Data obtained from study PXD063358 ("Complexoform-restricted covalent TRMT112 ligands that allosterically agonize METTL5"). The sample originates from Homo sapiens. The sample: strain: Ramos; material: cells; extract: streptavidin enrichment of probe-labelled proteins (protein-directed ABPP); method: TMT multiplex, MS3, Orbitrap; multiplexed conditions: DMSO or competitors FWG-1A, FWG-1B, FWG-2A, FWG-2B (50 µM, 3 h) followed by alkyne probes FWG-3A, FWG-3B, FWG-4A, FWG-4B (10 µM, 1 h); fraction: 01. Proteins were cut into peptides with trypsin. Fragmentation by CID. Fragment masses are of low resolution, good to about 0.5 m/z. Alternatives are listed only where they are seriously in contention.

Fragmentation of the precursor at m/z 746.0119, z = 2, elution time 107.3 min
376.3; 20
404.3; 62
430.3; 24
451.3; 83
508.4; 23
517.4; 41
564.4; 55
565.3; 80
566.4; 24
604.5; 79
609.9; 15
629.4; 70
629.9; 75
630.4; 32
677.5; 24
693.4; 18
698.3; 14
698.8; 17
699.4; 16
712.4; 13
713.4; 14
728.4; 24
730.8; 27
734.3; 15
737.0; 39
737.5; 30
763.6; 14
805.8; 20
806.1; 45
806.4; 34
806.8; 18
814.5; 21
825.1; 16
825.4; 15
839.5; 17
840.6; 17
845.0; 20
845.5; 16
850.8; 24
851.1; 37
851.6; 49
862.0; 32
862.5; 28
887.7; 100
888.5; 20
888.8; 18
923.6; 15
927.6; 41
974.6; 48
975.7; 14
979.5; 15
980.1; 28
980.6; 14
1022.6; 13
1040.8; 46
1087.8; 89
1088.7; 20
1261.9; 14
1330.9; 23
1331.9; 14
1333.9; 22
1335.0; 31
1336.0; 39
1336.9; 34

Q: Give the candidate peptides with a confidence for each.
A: (+304.21)-VLSPLIIK(+304.21), 0.99

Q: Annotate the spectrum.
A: 376.3 = a(1), 404.3 = b(1), 451.3 = y(1), 517.4 = b(2), 564.4 = y(2), 604.5 = b(3), 677.5 = y(3), 737.0 = precursor-H2O 2+, 814.5 = b(5), 887.7 = y(5), 888.5 = y(5) 13C, 927.6 = b(6), 974.6 = y(6), 975.7 = y(6) 13C, 1040.8 = b(7), 1087.8 = y(7), 1088.7 = y(7) 13C

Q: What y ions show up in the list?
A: y1, y2, y3, y5, y6 and y7.

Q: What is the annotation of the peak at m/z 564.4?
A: m/z 564.4 represents y(2), namely the last 2 residues (IK), charge 1+.

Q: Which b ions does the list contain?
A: b1, b2, b3, b5, b6 and b7.

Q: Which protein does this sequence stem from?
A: E3 ubiquitin-protein ligase RNF169 (RNF169, Q8NCN4), residues 401 to 408.